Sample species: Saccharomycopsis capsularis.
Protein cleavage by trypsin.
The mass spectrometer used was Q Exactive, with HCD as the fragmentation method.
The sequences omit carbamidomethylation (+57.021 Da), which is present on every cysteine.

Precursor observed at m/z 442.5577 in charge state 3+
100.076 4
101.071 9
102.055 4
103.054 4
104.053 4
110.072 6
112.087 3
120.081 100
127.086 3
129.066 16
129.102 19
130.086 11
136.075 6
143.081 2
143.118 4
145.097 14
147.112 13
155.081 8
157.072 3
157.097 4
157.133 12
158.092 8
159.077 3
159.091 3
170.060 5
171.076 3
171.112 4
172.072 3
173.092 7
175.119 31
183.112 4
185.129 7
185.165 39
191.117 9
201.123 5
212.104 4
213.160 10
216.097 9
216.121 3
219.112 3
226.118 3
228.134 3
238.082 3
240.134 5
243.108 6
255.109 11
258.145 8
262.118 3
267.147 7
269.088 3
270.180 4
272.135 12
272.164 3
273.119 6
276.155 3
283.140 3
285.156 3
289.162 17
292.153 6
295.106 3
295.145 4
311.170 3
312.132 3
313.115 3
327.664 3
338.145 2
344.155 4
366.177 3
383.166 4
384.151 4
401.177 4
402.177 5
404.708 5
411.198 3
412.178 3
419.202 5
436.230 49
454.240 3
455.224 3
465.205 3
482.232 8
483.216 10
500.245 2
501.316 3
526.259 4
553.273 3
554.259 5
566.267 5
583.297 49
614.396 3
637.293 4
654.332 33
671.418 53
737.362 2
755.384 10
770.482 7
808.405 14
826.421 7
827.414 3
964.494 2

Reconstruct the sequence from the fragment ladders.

The neutral mass is 1324.651 Da for the 3+ precursor at m/z 442.5577.

y series (read from the C-terminus; start 19.018, water plus a proton):
y1 175.119: +156.101 = R
y2 289.162: +114.043 = N
y3 436.230: +147.068 = F
y4 583.297: +147.067 = F
y5 654.332: +71.035 = A
y6 755.384: +101.052 = T
y7 826.421: +71.037 = A
Subtract the last y ion from the whole peptide (MH+): 499.24 = a stretch of undetermined residues

b ions, from the N-terminus, starting at a proton (1.007):
b ion 129.066: +128.059 = a gap, perhaps Q, or A + G
b ion 243.108: +114.042 = N
b ion 344.155: +101.047 = T
b ion 401.177: +57.022 = G
b ion 500.245: +99.068 = V

From these steps alone: [gap 128.059]NTGVATAFFNR.

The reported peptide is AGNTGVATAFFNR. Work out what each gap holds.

The gap of 128.059 is AG, calculated 128.059.
The whole peptide comes to 1324.652 Da, against 1324.651 measured.

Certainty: high
Peak assignments:
mz,ion
175.119,y1+
289.162,y2+
436.230,y3+
583.297,y4+
292.153,y4++
654.332,y5+
755.384,y6+
826.421,y7+
129.066,b2+
243.108,b3+
344.155,b4+
401.177,b5+
500.245,b6+
158.092,y1-NH3+
272.135,y2-NH3+
419.202,y3-NH3+
566.267,y4-NH3+
808.405,y7-H2O+
404.708,y7-H2O++
454.240,y8-H2O++
964.494,y9-H2O+
383.166,b5-H2O+
384.151,b5-NH3+
482.232,b6-H2O+
483.216,b6-NH3+
553.273,b7-H2O+
554.259,b7-NH3+
101.071,a2+
129.102,int. GV-CO
143.118,int. VA-CO
145.097,int. AT-CO
155.081,int. AT-H2O
157.097,int. GV
159.077,int. TG
171.112,int. VA
172.072,int. GN
173.092,int. AT
191.117,int. AF-CO
216.097,int. NT
219.112,int. AF
228.134,int. GVA
240.134,int. TGV-H2O
255.109,int. GNT-H2O
258.145,int. TGV
262.118,int. FN
267.147,int. FF-CO
273.119,int. GNT
295.145,int. FF
112.087,immonium R-NH3
120.081,immonium F